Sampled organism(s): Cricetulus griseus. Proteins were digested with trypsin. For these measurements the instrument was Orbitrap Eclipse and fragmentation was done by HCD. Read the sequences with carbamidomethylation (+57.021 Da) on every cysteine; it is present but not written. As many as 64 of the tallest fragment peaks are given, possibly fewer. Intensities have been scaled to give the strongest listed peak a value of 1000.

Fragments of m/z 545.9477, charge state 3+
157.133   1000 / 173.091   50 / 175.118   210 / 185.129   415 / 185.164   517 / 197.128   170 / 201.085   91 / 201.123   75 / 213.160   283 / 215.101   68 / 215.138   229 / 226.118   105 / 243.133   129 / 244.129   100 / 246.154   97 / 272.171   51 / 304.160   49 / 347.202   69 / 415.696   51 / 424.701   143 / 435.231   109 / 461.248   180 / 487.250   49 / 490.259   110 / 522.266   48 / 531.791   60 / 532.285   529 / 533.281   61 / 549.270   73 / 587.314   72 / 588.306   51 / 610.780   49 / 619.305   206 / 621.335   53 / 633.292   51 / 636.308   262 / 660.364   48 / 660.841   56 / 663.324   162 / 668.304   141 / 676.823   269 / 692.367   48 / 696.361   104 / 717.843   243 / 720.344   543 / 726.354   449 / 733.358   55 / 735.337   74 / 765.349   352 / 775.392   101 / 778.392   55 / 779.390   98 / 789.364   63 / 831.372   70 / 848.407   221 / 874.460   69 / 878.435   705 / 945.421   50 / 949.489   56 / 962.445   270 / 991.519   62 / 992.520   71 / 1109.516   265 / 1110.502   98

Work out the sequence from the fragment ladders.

Taking the precursor at m/z 545.9477 with its charge of 3+, we get a neutral mass of 1634.821 Da.

With water plus a proton (19.018) as the starting point, the y ladder from the C-terminus reads:
y1 175.118: +156.100 = R
y2 246.154: +71.036 = A
y3 347.202: +101.048 = T
y4 461.248: +114.046 = N
y5 532.285: +71.037 = A
y6 663.324: +131.039 = M
y7 720.344: +57.020 = G
y8 848.407: +128.063 = Q
y9 962.445: +114.038 = N
y10 1109.516: +147.071 = F
Remaining mass between the last y ion and MH+: 526.31 = a stretch of undetermined residues

Sequence with mass gaps: [gap 526.31]FNQGMANTAR.

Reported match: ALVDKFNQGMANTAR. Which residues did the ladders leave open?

ALVDK accounts for the 526.31 gap (calc. 526.311).
The whole peptide comes to 1634.820 Da, against 1634.821 measured.

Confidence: 99%
Peaks accounted for: 175.118 y1, 246.154 y2, 347.202 y3, 461.248 y4, 532.285 y5, 663.324 y6, 720.344 y7, 848.407 y8, 424.701 y8 2+, 962.445 y9, 1109.516 y10, 619.305 y11 2+, 676.823 y12 2+, 726.354 y13 2+, 522.266 y14 3+, 185.129 b2, 487.250 b9 2+, 588.306 b11 2+, 831.372 y8-NH3, 415.696 y8-H2O 2+, 945.421 y9-NH3, 668.304 y12-NH3 2+, 717.843 y13-NH3 2+, 636.308 b12-H2O 2+, 157.133 a2, 173.091 internal TA, 185.164 internal LV-CO, 213.160 internal LV, 215.101 internal VD, 244.129 internal DK